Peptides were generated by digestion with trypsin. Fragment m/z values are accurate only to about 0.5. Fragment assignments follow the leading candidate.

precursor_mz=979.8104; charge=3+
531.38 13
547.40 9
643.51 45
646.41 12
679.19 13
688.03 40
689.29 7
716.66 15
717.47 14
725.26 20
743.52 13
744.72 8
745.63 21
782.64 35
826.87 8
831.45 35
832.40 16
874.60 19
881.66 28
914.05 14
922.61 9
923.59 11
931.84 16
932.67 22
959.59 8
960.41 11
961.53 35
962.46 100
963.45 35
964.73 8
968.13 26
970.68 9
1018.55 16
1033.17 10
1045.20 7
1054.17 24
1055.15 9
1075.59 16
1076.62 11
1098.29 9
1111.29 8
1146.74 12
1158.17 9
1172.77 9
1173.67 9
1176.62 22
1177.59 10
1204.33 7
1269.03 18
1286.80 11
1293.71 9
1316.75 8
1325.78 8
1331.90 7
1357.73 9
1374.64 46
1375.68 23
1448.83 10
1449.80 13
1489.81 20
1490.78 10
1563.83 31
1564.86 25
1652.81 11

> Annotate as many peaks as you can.
y4 531.38, y5 +D 646.41, y7 +NA 831.45, y8 +M 962.46, y9 +I 1075.59, y10 +T 1176.62, y12 +PT 1374.64, y12(2+) 688.03, y13 +D 1489.81, y13(2+) 745.63, y14 +Y 1652.81, y14(2+) 826.87, y17(2+) +PGL 960.41, y20(2+) +MSG 1098.29, b4 547.40, b6 +PV 743.52, b8 +MS 961.53, b9 +G 1018.55, b11 +PG 1172.77, b12(2+) +L 643.51, b13 +Y 1448.83, b13(2+) 725.26, b14 +D 1563.83, b14(2+) 782.64, b16(2+) +PT 881.66, b19(2+) +TIM 1054.17, b20(2+) +N 1111.29, b21(2+) +A 1146.74, b22(2+) +D 1204.33, b23(2+) +E 1269.03, y12-NH3 1357.73, b19-H2O(2+) 1045.20, b7 or y15-H2O(2+) 874.60, y7 13C 832.40, y8 13C 963.45, y9 13C 1076.62, y10 13C 1177.59, y12 13C 1375.68, y13 13C 1490.78, b14 13C 1564.86

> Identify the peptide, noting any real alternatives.
YINRPVMSGPGLYDPTTIMNADELNR 0.99

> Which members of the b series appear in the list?
b4, b6, b8, b9, b11, b12, b13, b14, b16, b19, b20, b21, b22 and b23.